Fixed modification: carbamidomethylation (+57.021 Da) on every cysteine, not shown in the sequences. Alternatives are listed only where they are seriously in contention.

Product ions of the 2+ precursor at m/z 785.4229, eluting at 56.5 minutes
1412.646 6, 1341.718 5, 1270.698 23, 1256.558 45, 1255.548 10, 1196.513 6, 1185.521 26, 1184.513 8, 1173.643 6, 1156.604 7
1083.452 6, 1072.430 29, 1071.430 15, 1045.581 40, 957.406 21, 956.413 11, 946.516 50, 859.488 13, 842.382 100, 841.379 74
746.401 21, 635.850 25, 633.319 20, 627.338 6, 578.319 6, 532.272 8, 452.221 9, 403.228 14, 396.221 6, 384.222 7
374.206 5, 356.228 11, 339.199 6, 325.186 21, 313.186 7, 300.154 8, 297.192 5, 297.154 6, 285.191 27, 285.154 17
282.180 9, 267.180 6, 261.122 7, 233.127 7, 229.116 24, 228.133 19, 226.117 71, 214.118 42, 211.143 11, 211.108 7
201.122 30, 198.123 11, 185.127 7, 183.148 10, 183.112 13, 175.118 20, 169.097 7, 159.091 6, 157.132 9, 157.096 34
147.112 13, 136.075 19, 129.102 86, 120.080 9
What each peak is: y1 = 147.112, y5 = 403.228, y6 = 532.272, y7 = 633.319, y8 = 746.401, y9 = 859.488, y10 = 946.516, y11 = 1045.581, y12 = 1173.643, y13 = 1270.698, y13^2+ = 635.850, y14 = 1341.718, b2 = 229.116, b3 = 300.154, y1-H2O = 129.102, y12-NH3 = 1156.604, y12-H2O^2+ = 578.319, y13-NH3^2+ = 627.338, b2-H2O = 211.108, a2 = 201.122, internal APQ = 297.154, internal PQV = 325.186, internal VAPQ = 396.221
Plausible peptides:
* EVAPQVSLLTEGGAAK	very strong
Chemical formula: C68H116N18O24
Error: -6.2 ppm
Cleavages seen: 11 of 15
From protein: A-kinase anchor protein 13 (Akap13, E9Q394)
Position in protein: 983-998
Residues the ladder does not order: E1-V2, G12-A15
Apparently also in the isolation window: GVGVALDDPYENYR (2+, m/z 784.37): b2 = 157.096, y1 = 175.118, b3 = 214.118, b4 = 313.186, b5 = 384.222, y3 = 452.221, y6 = 841.379, y7 = 956.413, y8 = 1071.430, y9 = 1184.513, y10 = 1255.548

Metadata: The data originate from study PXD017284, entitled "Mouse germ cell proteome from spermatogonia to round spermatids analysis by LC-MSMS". The specimen is from Mus musculus. Sample conditions: material: male germ cells; fraction: fraction 1. Cleavage enzyme: trypsin. Recorded with HCD fragmentation (instrument: Q Exactive HF).